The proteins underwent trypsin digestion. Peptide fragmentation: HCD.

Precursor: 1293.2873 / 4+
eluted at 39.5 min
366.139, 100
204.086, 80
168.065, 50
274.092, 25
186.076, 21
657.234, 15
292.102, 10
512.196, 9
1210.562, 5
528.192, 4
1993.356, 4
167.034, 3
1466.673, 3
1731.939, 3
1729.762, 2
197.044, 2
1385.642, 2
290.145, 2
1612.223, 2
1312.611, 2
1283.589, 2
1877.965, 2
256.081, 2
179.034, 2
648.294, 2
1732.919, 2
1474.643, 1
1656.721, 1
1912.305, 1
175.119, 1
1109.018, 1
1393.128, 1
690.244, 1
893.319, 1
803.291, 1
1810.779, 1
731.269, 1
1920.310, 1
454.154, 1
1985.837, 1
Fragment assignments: nothing assigned
Best match: no reliable match
Observed mass: 5169.120 Da